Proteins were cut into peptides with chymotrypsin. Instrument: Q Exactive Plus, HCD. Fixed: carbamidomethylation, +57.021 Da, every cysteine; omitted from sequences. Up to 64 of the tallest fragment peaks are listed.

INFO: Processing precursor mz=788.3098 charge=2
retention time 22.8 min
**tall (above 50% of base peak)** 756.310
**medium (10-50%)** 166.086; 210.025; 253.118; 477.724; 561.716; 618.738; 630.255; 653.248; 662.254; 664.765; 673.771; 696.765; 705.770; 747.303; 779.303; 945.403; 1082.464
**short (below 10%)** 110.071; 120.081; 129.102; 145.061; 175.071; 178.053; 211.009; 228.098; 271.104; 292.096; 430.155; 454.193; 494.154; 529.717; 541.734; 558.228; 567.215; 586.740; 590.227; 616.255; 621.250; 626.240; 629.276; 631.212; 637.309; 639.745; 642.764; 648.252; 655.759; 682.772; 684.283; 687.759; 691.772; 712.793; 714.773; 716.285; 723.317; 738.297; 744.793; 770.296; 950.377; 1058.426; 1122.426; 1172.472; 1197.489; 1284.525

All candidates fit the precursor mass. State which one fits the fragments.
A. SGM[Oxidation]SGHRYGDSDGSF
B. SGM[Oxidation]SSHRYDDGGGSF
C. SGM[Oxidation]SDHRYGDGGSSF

Answer: C, SGM[Oxidation]SDHRYGDGGSSF. For the b and y ions, the match counts are 11 for A, 11 for B and 23 for C.

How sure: confident, 99%
Assignments:
- 166.086: y1
- 253.118: y2
- 454.193: y5
- 626.240: y7
- 945.403: y9
- 1082.464: y10
- 541.734: y10 2+
- 1197.489: y11
- 1284.525: y12
- 642.764: y12 2+
- 716.285: y13 2+
- 744.793: y14 2+
- 145.061: b2
- 292.096: b3
- 494.154: b5
- 631.212: b6
- 950.377: b8
- 1122.426: b10
- 561.716: b10 2+
- 590.227: b11 2+
- 618.738: b12 2+
- 662.254: b13 2+
- 705.770: b14 2+
- 684.283: y13-CH4SO 2+
- 712.793: y14-CH4SO 2+
- 228.098: b3-CH4SO
- 430.155: b5-CH4SO
- 567.215: b6-CH4SO
- 723.317: b7-CH4SO
- 1058.426: b10-CH4SO
- 1172.472: b12-CH4SO
- 653.248: b13-H2O 2+
- 696.765: b14-H2O 2+
- 756.310: prec-CH4SO 2+
- 779.303: prec-H2O 2+
- 175.071: int SS
- 110.071: imm H
- 120.081: imm F